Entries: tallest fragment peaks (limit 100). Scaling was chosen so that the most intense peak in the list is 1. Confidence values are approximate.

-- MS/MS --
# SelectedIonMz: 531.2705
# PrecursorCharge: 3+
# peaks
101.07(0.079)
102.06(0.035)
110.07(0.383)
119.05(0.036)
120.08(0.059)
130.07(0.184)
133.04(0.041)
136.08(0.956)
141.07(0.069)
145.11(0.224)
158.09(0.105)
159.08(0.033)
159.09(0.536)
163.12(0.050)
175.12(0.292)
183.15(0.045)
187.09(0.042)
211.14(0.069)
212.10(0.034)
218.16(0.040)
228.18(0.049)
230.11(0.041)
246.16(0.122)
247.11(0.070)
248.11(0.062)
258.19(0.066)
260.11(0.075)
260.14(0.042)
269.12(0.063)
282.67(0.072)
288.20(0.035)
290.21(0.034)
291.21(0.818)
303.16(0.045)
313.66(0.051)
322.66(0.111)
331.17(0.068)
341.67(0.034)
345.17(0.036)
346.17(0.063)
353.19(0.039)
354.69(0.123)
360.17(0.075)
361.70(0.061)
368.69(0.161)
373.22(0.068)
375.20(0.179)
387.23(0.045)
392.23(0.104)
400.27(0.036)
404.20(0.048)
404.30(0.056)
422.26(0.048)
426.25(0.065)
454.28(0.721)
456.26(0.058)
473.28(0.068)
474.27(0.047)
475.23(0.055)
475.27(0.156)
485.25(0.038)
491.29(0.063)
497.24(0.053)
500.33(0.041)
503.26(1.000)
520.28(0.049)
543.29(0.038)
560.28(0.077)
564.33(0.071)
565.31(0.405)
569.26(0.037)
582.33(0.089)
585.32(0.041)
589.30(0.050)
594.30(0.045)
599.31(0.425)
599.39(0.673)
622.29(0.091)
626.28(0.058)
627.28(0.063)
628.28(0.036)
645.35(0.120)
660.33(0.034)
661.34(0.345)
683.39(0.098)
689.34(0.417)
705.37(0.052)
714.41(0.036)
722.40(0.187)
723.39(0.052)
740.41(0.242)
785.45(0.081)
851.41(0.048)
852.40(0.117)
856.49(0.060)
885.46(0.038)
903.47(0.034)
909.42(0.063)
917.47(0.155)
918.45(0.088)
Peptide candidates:
* (+144.10)-TEQWYGTQYK(+144.10) (prob. 99%)
Formula: C68[13C]6H106N16[15N]2O21
Error: -1.6 ppm
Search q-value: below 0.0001
Protein match: Insulin-degrading enzyme (Ide, Q9JHR7)
Neutral mass: 1590.790 Da
Order taken from the database: none
Assignments: y(1) +K(+144.10) 291.21, y(2) +Y 454.28, y(3) +Q 582.33, y(4) +T 683.39, y(5) +G 740.41, y(6) +Y 903.47, b(1) +(+144.10)-T 246.16, b(2) +E 375.20, b(3) +Q 503.26, b(4) +W 689.34, b(5) +Y 852.40, b(6) +G 909.42, y(3)-H2O 564.33, y(3)-NH3 565.31, y(5)-H2O 722.40, y(5)-H2O^2 361.70, y(6)-H2O 885.46, b(3)-H2O 485.25, a(1) 218.16, a(3) 475.27, a(4) 661.34, int(GT-H2O) 141.07, int(GT) 159.08, int(TQ-H2O) 212.10, int(TQ) 230.11, Q immonium 101.07, E immonium 102.06, Y immonium 136.08, W immonium 159.09, intact tag 145.11

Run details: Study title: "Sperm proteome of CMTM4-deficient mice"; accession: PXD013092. Source species: Mus musculus. Sample details: material: sperm; itraq mix: Cmtm4 knockout and wild type. Digestion enzyme: trypsin. Measurements were performed with Q Exactive as the instrument.